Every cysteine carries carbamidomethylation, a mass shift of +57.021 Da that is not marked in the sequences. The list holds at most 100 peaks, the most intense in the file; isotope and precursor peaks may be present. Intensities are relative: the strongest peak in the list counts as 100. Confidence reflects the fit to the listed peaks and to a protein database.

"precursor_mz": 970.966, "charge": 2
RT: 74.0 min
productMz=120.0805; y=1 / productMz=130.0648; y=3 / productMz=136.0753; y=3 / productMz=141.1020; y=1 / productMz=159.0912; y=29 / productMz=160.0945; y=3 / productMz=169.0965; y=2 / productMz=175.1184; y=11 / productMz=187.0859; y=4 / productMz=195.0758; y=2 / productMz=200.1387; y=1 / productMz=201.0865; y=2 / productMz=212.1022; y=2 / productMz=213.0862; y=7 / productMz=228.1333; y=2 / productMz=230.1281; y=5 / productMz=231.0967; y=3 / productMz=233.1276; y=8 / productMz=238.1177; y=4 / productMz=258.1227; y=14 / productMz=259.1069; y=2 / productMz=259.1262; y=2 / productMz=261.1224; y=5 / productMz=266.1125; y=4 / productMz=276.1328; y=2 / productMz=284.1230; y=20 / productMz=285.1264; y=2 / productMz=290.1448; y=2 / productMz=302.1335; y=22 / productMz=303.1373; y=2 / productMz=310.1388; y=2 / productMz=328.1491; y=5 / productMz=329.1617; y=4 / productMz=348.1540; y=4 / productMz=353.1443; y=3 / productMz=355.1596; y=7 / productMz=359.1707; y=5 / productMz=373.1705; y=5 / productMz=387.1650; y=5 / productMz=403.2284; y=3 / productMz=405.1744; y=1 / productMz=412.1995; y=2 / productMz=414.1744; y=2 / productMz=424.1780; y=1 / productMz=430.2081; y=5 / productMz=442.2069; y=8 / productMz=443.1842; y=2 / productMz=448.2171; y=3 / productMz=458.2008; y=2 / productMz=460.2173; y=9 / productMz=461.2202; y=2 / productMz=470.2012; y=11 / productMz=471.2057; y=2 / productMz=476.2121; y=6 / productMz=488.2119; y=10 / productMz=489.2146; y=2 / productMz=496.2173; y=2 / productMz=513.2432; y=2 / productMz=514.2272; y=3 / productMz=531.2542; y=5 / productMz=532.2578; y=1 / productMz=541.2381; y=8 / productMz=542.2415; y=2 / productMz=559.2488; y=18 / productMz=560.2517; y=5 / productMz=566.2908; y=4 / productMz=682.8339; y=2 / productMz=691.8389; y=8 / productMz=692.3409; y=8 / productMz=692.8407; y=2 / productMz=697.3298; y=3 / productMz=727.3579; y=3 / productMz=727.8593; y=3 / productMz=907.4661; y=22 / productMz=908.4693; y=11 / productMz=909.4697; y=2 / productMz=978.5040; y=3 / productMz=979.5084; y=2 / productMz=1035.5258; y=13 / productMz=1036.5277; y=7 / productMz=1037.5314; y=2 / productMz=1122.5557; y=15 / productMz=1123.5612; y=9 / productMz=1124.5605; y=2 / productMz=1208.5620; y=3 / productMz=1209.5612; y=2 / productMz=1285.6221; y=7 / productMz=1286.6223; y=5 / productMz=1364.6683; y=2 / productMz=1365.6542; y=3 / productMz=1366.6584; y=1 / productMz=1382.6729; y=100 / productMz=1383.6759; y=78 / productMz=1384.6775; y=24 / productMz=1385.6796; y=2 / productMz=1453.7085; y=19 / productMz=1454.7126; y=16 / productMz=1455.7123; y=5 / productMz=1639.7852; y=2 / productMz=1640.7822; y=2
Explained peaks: 175.1184: y1 | 290.1448: y2 | 403.2284: y3 | 697.3298: y5 | 907.4661: y7 | 978.5040: y8 | 1035.5258: y9 | 1122.5557: y10 | 1285.6221: y11 | 1382.6729: y12 | 691.8389: y12(2+) | 1453.7085: y13 | 727.3579: y13(2+) | 1639.7852: y14 | 231.0967: b2 | 302.1335: b3 | 488.2119: b4 | 559.2488: b5 | 1364.6683: y12-18 | 1365.6542: y12-17 | 682.8339: y12-18(2+) | 213.0862: b2-18 | 284.1230: b3-18 | 470.2012: b4-18 | 541.2381: b5-18 | 460.2173: a4 | 531.2542: a5 | 141.1020: internal-AP-28 | 169.0965: internal-AP | 230.1281: internal-AW-28 | 233.1276: internal-PY-28 | 258.1227: internal-AW | 261.1224: internal-PY | 329.1617: internal-AWA | 348.1540: internal-PYS | 359.1707: internal-TAW | 405.1744: internal-PYSG | 430.2081: internal-TAWA | 476.2121: internal-PYSGA | 120.0805: imm. F | 136.0753: imm. Y | 159.0912: imm. W | 160.0945: imm. W M+1 | 259.1262: internal-AW M+1 | 285.1264: b3-18 M+1 | 303.1373: b3 M+1 | 461.2202: a4 M+1 | 471.2057: b4-18 M+1 | 489.2146: b4 M+1 | 532.2578: a5 M+1 | 542.2415: b5-18 M+1 | 560.2517: b5 M+1 | 692.3409: y12(2+) M+1 | 692.8407: y12(2+) M+2 | 727.8593: y13(2+) M+1 | 908.4693: y7 M+1 | 909.4697: y7 M+2 | 979.5084: y8 M+1 | 1036.5277: y9 M+1 | 1037.5314: y9 M+2 | 1123.5612: y10 M+1 | 1124.5605: y10 M+2 | 1286.6223: y11 M+1 | 1366.6584: y12-17 M+1 | 1383.6759: y12 M+1 | 1384.6775: y12 M+2 | 1385.6796: y12 M+3 | 1454.7126: y13 M+1 | 1455.7123: y13 M+2 | 1640.7822: y14 M+1
Assignment: ETAWAPYSGAPIM[Oxidation]FLDR [confident, 99%]
Modifications: oxidation on M13
Formula: C89H129N21O26S
Calculated monoisotopic mass: 1939.9138 Da
Order taken from the database: E1-T2, P11-I12, M13-F14

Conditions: Sample origin: Actinia fragacea. Sample conditions: material: nematocysts; extract: SDT buffer protein extract, trypsin digest. Peptides were produced with trypsin as the protease. Instrument used: Q Exactive HF.